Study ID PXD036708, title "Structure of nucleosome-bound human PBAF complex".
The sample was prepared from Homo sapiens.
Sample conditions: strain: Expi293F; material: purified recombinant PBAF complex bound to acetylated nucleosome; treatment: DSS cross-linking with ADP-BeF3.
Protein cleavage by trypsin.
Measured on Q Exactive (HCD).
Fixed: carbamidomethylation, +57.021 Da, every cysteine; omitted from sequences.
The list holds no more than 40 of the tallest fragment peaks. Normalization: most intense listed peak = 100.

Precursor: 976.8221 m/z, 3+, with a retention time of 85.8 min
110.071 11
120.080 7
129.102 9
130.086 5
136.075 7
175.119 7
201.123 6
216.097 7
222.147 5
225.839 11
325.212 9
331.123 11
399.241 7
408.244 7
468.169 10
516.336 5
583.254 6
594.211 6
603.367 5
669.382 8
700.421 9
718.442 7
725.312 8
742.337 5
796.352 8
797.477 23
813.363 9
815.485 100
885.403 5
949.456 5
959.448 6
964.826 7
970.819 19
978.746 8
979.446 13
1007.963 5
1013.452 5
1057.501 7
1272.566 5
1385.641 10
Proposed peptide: QPSGDSGLAAETSAISQDLEGVPPSKKMK
Estimated confidence: highly likely
Competing matches: nothing close
Modifications: none
Calculated monoisotopic mass: 2927.4546 Da
Mass error: -3.5 ppm
Bond coverage: 7 of 28
Neutral mass: 2927.444 Da
Annotation:
- 718.442: y6
- 815.485: y7
- 408.244: y7++
- 742.337: b8
- 813.363: b9
- 1013.452: b11
- 1272.566: b14
- 1385.641: b15
- 129.102: y1-H2O
- 130.086: y1-NH3
- 516.336: y4-H2O
- 603.367: y5-H2O
- 700.421: y6-H2O
- 797.477: y7-H2O
- 399.241: y7-H2O++
- 468.169: b5-NH3
- 725.312: b8-NH3
- 796.352: b9-NH3
- 970.819: p-H2O+++
- 201.123: internal-IS
- 216.097: internal-SQ
- 331.123: internal-SQD